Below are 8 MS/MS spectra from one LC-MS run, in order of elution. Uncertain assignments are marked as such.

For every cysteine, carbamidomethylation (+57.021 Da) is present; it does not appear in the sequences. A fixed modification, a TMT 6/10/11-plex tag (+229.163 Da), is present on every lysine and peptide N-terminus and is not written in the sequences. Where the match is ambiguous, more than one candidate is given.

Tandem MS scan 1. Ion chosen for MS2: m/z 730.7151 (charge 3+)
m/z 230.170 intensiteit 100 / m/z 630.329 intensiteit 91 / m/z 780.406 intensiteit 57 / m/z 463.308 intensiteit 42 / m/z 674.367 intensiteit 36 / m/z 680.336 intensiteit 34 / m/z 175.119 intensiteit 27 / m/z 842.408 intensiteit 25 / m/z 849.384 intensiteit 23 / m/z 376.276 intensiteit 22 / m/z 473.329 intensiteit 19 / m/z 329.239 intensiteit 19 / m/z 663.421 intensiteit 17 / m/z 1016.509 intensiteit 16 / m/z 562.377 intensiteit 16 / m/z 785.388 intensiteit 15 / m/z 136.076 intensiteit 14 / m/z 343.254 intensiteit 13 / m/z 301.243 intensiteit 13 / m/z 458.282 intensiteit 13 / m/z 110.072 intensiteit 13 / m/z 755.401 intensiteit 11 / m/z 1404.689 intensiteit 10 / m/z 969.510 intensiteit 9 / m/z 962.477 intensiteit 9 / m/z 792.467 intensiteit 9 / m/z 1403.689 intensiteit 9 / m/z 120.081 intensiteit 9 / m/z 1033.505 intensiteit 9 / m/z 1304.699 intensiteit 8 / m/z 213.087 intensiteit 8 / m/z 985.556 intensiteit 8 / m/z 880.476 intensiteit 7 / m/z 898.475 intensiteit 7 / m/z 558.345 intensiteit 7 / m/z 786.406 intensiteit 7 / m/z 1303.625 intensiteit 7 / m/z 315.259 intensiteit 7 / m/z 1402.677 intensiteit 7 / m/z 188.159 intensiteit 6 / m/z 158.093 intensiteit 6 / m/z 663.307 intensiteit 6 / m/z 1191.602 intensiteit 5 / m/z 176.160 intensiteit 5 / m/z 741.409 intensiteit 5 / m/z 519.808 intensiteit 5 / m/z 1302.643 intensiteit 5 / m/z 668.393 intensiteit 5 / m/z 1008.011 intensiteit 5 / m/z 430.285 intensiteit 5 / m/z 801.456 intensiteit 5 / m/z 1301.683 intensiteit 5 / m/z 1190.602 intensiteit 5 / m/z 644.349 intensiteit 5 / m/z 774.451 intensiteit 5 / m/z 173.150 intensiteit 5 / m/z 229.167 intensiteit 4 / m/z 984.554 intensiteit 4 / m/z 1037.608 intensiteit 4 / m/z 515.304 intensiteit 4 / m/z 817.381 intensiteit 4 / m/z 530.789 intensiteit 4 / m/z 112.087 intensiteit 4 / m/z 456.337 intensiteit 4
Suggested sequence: VEGDPDFYKPGTSYR picked at isotope +1
Estimated confidence: 99%
Next best: none
Species: Homo sapiens
Fragment assignments:
imm(R-NH3): 112.087
imm(F): 120.081
imm(Y): 136.076
y1-NH3: 158.093
y1: 175.119
int DP: 213.087
whole tag: 230.170
a1: 301.243
b1: 329.239
a2: 430.285
b2: 458.282
b3: 515.304
b4: 630.329
y6-NH3: 663.307
int FYK: 668.393
y9²⁺: 674.367
y6: 680.336
b9²⁺: 755.401
y11²⁺: 780.406
b6: 842.408
int PDFYK: 880.476
b14²⁺: 1008.011

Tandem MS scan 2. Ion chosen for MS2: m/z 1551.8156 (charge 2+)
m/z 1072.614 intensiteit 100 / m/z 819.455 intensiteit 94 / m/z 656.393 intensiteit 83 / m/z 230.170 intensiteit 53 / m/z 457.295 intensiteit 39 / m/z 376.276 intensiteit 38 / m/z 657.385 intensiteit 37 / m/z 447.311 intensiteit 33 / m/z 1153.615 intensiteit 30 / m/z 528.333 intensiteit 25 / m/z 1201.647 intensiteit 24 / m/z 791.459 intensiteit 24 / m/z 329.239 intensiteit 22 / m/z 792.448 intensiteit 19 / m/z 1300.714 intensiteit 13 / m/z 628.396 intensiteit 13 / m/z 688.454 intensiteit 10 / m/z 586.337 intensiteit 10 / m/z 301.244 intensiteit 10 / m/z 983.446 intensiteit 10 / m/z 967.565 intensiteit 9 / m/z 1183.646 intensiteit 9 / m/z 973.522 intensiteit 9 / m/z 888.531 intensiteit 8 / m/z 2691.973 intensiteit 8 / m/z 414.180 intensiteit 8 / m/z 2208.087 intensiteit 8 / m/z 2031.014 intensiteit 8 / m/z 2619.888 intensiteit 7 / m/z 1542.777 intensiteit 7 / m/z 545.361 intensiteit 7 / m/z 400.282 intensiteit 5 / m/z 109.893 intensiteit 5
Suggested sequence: VQAQYPGVCINN[+0.9840]EVVEPSAEQIAK
Estimated confidence: 45%
Next best: VQAQYPGVCIN[+0.9840]NEVVEPSAEQIAK (confidence 30%); VQAQYPGVCINNEVVEPSAEQIAK picked at isotope +1 (confidence 10%)
A deamidated peptide is hard to tell from a heavier isotope of the unmodified one.
Species: Homo sapiens
Fragment assignments (first sequence):
whole tag: 230.170
a1: 301.244
b1: 329.239
y1: 376.276
int PGVC: 414.180
y2: 447.311
b2: 457.295
b3: 528.333
a4: 628.396
b4: 656.393
y4: 688.454
a5: 791.459
b5: 819.455
y6: 888.531
b7: 973.522
y9-H2O: 1183.646
y9: 1201.647
y10: 1300.714
b16: 2031.014

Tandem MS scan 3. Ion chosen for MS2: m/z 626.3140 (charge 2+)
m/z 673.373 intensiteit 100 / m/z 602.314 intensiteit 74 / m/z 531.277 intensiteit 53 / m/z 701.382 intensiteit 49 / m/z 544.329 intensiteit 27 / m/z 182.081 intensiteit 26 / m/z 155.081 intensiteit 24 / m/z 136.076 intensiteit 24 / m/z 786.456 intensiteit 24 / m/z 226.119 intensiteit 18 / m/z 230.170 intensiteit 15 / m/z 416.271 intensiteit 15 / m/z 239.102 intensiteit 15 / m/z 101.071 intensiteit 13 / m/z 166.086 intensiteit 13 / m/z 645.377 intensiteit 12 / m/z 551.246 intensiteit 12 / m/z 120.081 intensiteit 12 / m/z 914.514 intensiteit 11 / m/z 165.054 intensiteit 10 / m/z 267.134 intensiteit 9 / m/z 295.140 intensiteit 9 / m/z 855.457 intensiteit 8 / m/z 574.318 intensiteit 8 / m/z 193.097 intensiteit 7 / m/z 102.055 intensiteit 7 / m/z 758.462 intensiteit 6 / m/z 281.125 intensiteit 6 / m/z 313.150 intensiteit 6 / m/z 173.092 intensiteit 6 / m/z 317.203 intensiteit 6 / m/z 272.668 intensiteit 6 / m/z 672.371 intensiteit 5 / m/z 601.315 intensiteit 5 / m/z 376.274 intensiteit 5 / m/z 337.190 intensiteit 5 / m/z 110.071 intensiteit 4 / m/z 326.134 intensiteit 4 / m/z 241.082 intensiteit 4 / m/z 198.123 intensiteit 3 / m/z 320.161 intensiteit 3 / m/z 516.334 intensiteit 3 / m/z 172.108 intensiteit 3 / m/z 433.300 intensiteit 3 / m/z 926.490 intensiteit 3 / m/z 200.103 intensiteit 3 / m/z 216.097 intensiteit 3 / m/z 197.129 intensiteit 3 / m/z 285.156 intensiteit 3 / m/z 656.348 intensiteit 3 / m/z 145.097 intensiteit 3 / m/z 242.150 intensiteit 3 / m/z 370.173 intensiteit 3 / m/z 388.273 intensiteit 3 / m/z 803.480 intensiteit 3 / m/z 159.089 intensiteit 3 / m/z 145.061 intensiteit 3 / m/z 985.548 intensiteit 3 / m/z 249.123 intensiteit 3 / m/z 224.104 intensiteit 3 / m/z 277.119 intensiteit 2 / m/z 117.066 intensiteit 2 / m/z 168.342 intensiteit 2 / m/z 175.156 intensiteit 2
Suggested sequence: WDAVPGASGY
Estimated confidence: 99%
Next best: none
Precursor mass error: +0.0 ppm | Species: Homo sapiens
Fragment assignments:
imm(Y): 136.076
imm(W): 159.089
y1: 182.081
int GAS: 216.097
int PGA: 226.119
whole tag: 230.170
y2: 239.102
int PGAS: 313.150
y3: 326.134
int PGASG: 370.173
b2: 531.277
y6: 551.246
a3: 574.318
b3: 602.314
b4: 701.382
b6: 855.457
b7: 926.490

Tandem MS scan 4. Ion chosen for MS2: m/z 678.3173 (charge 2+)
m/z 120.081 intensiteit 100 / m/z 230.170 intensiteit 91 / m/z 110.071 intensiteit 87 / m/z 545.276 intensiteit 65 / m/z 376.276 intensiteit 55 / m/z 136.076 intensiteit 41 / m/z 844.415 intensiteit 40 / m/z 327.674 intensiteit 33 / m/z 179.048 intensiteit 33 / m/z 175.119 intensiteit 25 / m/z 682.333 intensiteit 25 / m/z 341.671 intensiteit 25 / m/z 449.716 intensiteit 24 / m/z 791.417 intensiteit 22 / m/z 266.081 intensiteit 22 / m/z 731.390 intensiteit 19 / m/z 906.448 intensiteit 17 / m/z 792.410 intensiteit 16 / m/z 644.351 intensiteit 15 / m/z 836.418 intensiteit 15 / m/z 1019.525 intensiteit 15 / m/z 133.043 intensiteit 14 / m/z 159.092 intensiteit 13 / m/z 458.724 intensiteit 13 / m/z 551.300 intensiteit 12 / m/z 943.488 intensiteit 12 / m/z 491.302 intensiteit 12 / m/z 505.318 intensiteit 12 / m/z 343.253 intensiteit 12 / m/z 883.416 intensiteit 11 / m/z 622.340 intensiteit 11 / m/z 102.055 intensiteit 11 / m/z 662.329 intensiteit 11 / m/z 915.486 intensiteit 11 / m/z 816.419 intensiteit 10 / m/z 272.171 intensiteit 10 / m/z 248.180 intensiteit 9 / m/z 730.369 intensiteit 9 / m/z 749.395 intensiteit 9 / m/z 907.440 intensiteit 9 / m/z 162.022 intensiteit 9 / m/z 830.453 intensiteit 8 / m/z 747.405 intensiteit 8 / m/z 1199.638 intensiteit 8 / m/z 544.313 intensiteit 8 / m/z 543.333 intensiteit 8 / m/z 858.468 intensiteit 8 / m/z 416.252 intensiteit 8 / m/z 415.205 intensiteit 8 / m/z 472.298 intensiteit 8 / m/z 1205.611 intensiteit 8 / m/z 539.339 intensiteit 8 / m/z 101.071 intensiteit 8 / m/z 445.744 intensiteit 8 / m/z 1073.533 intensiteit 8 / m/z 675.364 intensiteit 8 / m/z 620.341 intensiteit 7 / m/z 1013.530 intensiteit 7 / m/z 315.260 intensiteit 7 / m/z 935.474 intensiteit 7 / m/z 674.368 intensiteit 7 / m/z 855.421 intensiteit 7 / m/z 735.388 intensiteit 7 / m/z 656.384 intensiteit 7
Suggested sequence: WQEGNVFSC
Estimated confidence: 90%
Next best: none
Precursor mass error: +1.6 ppm | Species: Homo sapiens
Fragment assignments:
imm(Q): 101.071
imm(E): 102.055
imm(F): 120.081
imm(C(cam)): 133.043
imm(W): 159.092
y1: 179.048
whole tag: 230.170
y2: 266.081
b1: 416.252
b2: 544.313
b4: 730.369
a5: 816.419
b5: 844.415
a6: 915.486
b6: 943.488
b7-NH3: 1073.533

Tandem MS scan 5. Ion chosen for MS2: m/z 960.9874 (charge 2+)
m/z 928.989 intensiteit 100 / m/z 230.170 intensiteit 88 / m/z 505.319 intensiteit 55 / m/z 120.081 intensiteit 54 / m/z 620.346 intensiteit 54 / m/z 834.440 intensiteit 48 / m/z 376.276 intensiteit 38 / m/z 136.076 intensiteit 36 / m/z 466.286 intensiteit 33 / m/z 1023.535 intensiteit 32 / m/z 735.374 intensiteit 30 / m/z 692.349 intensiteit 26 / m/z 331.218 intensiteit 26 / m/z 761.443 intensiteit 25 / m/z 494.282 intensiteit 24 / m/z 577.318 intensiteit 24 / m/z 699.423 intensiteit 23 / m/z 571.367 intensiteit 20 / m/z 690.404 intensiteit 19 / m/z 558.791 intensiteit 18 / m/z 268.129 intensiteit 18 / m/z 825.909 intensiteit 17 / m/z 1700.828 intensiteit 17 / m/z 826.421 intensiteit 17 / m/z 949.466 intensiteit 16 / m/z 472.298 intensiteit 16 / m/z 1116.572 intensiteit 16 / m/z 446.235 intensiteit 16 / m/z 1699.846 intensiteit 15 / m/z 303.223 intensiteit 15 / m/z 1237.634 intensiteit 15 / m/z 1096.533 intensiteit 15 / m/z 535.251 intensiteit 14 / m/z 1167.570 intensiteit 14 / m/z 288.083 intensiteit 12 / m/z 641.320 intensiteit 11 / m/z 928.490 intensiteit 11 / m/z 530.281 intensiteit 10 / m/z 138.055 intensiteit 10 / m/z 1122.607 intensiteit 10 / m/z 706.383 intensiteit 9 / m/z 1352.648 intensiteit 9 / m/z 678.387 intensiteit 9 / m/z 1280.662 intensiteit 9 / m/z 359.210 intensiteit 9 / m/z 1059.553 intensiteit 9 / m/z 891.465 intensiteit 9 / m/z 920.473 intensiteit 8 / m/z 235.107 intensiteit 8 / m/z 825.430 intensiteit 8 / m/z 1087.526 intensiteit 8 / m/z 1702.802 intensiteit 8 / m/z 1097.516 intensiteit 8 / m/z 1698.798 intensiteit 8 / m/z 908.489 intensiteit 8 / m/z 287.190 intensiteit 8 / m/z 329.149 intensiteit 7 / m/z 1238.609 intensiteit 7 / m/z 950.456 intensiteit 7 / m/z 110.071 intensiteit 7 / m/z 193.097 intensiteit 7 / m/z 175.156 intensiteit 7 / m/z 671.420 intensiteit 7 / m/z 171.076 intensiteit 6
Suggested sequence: TYM[+15.9949]LAFDVN[+0.9840]DEK
Estimated confidence: 99%
Next best: none
Precursor mass error: +0.5 ppm | Species: Homo sapiens
Fragment assignments:
imm(F): 120.081
imm(Y): 136.076
whole tag: 230.170
a1: 303.223
b1: 331.218
y1: 376.276
a2: 466.286
b2: 494.282
y2: 505.319
b3-CH4SO: 577.318
y3: 620.346
b3: 641.320
b4-CH4SO: 690.404
y4: 735.374
b5-CH4SO: 761.443
b5: 825.430
y5: 834.440
p-CH4SO²⁺: 928.989
y6: 949.466
b7-CH4SO: 1023.535
b7: 1087.526
y7: 1096.533
b8-CH4SO: 1122.607
y8: 1167.570
b9-CH4SO: 1237.634
y9: 1280.662

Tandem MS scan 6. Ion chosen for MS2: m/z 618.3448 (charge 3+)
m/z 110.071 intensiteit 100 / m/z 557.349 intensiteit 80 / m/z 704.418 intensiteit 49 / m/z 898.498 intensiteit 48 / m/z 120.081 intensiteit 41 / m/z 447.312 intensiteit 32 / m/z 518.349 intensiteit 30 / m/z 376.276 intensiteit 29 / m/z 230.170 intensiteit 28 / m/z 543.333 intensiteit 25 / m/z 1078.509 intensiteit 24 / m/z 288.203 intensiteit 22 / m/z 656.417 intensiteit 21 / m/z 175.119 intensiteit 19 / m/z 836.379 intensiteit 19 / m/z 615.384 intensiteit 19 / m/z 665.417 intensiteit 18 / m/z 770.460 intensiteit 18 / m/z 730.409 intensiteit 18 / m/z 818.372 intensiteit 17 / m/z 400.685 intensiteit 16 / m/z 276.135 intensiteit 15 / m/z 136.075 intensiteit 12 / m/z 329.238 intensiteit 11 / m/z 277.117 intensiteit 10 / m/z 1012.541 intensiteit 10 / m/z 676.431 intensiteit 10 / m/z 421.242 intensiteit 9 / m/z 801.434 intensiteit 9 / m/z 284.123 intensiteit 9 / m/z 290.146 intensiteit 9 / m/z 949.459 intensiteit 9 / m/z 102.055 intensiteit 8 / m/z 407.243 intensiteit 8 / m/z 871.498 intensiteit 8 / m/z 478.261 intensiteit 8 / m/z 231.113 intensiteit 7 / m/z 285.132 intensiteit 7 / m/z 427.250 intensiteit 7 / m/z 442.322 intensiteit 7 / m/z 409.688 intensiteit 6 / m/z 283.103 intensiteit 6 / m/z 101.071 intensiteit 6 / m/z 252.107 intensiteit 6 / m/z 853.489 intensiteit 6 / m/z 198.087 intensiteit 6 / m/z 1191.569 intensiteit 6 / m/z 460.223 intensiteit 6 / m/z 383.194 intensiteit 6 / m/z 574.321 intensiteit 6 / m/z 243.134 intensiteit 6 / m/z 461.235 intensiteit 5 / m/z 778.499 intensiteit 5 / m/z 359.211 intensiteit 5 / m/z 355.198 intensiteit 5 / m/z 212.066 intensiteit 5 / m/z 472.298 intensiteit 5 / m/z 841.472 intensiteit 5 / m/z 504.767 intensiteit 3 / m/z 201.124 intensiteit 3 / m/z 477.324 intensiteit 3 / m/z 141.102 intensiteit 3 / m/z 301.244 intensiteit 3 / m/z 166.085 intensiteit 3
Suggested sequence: VIDFHNPADVVEIR
Estimated confidence: 99%
Next best: none
Precursor mass error: +4.3 ppm | Species: Homo sapiens
Fragment assignments:
imm(E): 102.055
imm(H): 110.071
imm(F): 120.081
y1: 175.119
whole tag: 230.170
int EI: 243.134
int HN: 252.107
int PAD: 284.123
int FH: 285.132
y2: 288.203
a1: 301.244
b1: 329.238
int PADV: 383.194
b5²⁺: 421.242
b2: 442.322
b6²⁺: 478.261
b3: 557.349
y5: 615.384
b4: 704.418
y6: 730.409
b5: 841.472
y8: 898.498
y9: 1012.541

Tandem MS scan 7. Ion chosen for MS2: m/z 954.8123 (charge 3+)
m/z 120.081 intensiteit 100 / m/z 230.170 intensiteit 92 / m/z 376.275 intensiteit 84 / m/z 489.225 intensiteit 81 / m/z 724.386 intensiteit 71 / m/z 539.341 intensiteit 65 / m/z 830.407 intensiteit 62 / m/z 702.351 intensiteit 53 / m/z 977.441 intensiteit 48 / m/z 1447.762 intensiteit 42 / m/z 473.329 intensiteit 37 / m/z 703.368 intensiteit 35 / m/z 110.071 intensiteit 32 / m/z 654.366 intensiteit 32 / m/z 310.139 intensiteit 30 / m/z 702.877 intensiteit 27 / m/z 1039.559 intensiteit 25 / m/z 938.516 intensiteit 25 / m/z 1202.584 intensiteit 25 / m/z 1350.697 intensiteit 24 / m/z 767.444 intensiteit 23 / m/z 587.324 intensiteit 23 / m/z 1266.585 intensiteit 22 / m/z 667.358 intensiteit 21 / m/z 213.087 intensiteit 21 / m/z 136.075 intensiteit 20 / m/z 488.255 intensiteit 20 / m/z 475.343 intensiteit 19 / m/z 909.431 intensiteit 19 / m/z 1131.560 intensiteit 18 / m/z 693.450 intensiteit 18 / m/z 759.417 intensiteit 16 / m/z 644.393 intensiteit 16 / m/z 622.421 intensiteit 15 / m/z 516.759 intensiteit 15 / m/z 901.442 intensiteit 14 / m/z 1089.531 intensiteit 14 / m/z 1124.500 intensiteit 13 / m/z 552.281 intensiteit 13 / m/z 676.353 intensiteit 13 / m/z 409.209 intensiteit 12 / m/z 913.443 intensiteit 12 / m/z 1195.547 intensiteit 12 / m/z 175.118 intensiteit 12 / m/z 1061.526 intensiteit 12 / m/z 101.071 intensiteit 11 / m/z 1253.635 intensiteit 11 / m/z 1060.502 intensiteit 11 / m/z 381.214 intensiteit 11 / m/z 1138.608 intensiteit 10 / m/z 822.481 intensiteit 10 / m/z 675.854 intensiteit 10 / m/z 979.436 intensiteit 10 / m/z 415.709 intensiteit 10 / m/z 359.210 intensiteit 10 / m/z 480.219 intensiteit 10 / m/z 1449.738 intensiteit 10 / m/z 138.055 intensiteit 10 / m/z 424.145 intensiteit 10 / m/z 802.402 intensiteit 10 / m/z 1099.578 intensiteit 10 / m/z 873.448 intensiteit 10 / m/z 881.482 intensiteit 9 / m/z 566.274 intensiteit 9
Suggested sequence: EEVDQM[+15.9949]FAAFPPDVTGNLDYK picked at isotope +2
Estimated confidence: 99%
Next best: none
Species: Homo sapiens
Fragment assignments:
imm(Q): 101.071
imm(F): 120.081
imm(Y): 136.075
int PD: 213.087
whole tag: 230.170
int PPD: 310.139
b1: 359.210
y1: 376.275
int PPDV: 409.209
b2: 488.255
y2: 539.341
b3: 587.324
y3: 654.366
y10-NH3²⁺: 667.358
y10²⁺: 675.854
y10²⁺ M+1: 676.353
b4: 702.351
y11²⁺: 724.386
y4: 767.444
b5: 830.407
y5: 881.482
b6-CH4SO: 913.443
y6: 938.516
b6: 977.441
y7: 1039.559
b7: 1124.500
y8: 1138.608
b8: 1195.547
b9-CH4SO: 1202.584
y9: 1253.635
b9: 1266.585
y10: 1350.697
y11: 1447.762

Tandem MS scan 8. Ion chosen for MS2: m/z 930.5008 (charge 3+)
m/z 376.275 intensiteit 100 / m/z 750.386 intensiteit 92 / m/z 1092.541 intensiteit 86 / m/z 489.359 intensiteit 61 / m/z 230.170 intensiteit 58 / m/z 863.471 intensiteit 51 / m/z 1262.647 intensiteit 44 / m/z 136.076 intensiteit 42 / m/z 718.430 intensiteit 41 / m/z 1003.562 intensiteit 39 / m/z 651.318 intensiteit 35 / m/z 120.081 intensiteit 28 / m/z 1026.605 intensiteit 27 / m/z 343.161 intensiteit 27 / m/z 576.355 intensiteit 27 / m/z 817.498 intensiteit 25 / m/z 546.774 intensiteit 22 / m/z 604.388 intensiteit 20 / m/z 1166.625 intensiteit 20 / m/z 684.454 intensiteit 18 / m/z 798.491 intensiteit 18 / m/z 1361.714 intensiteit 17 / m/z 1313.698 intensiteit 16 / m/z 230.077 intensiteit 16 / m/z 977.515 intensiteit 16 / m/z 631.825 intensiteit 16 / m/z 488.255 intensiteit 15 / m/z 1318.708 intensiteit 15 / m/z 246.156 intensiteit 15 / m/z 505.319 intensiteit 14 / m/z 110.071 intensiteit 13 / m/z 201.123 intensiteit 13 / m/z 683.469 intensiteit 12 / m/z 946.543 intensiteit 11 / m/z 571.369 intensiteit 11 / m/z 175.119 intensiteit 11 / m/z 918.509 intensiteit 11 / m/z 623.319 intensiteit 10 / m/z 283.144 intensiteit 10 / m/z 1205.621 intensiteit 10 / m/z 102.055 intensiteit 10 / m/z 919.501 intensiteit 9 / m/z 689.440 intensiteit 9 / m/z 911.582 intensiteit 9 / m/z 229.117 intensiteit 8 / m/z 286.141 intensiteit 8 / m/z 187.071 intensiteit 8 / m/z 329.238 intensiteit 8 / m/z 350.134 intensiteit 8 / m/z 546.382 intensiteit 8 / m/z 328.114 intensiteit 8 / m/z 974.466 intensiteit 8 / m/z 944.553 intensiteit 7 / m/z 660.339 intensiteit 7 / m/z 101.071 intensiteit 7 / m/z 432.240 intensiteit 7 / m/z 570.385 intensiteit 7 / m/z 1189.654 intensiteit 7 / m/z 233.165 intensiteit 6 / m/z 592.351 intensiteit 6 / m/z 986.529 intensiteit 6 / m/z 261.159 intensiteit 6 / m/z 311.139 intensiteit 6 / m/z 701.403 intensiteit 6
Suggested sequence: EEYVLNDIGVIFYGEVNDIK picked at isotope +2
Estimated confidence: 99%
Next best: none
Species: Homo sapiens
Fragment assignments:
imm(E): 102.055
imm(F): 120.081
imm(Y): 136.076
int GE: 187.071
int DI-CO: 201.123
int DI: 229.117
int ND: 230.077
whole tag: 230.170
int IF-CO: 233.165
int IF: 261.159
int FY-CO: 283.144
int DIG: 286.141
int FY: 311.139
int LND: 343.161
int YGE: 350.134
y1: 376.275
b2: 488.255
y2: 489.359
y3: 604.388
a3: 623.319
b3: 651.318
y4-NH3: 701.403
y4: 718.430
b4: 750.386
y5: 817.498
b5: 863.471
y6: 946.543
b6: 977.515
y7-NH3: 986.529
y7: 1003.562
b7: 1092.541
y8: 1166.625
b8: 1205.621
b9: 1262.647
y9: 1313.698
b10: 1361.714

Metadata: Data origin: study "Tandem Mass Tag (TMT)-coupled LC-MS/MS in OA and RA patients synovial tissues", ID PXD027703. The origin of the sample is Homo sapiens. Experimental condition: run type: fraction series; material: synovial tissue; mixed groups: rheumatoid arthritis pools and osteoarthritis pools; extract: high pH reversed-phase peptide fraction. Cleaved with trypsin. Instrument: Q Exactive (fragmentation by HCD).